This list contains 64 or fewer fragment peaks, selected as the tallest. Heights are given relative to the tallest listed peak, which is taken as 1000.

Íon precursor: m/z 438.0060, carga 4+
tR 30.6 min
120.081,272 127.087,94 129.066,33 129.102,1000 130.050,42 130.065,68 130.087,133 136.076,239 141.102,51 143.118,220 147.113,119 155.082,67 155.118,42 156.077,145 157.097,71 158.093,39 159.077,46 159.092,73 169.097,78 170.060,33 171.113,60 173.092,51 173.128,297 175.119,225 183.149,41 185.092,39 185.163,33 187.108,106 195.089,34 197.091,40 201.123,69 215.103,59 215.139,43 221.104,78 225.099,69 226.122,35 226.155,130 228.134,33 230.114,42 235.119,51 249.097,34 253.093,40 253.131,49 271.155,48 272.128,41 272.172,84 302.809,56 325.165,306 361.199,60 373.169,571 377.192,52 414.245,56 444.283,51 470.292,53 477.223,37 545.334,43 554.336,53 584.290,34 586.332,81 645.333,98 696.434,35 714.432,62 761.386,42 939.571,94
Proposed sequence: AVGVDVTPAPKKATPAAR
Assignment confidence: high
Modifications: none; Precursor mass error: +0.2 ppm; Bond coverage: 8 of 17; Stretches of unproven order: A1-V2, V4-T7, P8-A9, P10-K11, A13-T14, P15-A17
Fragment ions:
y1 175.119
a2 143.118
y9 939.571
y6 586.332
y7 714.432
b2 171.113
y4 414.245
y9++ 470.292
y11++ 554.336
y11-H2O++ 545.334
y1-NH3 158.093
b3 228.134

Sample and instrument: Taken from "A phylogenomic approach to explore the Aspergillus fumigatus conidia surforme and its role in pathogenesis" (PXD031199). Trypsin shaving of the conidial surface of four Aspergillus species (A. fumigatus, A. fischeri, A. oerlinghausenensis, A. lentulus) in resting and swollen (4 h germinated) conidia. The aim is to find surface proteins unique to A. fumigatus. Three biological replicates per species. Recorded for this sample: material: conidial surface peptides (trypsin shaving); medium: potato dextrose agar. Enzyme used for proteolysis: trypsin. The mass spectrometer used for acquisition was Q Exactive HF.